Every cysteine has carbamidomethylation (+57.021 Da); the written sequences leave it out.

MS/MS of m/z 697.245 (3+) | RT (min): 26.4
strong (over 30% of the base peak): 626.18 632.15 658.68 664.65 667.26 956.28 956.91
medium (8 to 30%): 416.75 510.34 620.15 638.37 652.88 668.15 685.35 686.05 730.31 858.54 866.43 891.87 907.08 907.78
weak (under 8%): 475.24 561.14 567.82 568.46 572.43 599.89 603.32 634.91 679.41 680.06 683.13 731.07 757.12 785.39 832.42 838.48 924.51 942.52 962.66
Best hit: YREVRDEADAQS[Phospho]S[Phospho]DEC
Certainty: 90%
Formula: C75H118N24O40P2S; Calculated monoisotopic mass: 2088.7133 Da; Share of listed intensity explained: 40%; Bonds covered: 5 of 15; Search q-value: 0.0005; From protein: DNA-directed RNA polymerase II subunit GRINL1A (Polr2m, Q6P6I6); Location: 351-366
Labelled peaks:
| m/z | ion |
|---|---|
| 956.28 | y7 |
| 664.65 | precursor-98(3+) |
| 667.26 | b11(2+) |
| 907.78 | b15-98(2+) |
| 891.87 | b14(2+) |
| 510.34 | b8(2+) |
| 603.32 | b10(2+) |
| 785.39 | b13-98(2+) |
| 757.12 | y5 |
| 567.82 | b9(2+) |

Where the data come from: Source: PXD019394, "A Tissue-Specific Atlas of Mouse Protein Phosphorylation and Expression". The sample is from Mus musculus. Conditions of this sample: run type: fraction series; material: testis; extract: phosphopeptides, SCX-IMAC enrichment; fraction: 11. Proteins were proteolysed with trypsin. Peptides were fragmented with CID and the spectra were recorded on LTQ Orbitrap. Fragment masses are of low resolution, good to about 0.5 m/z.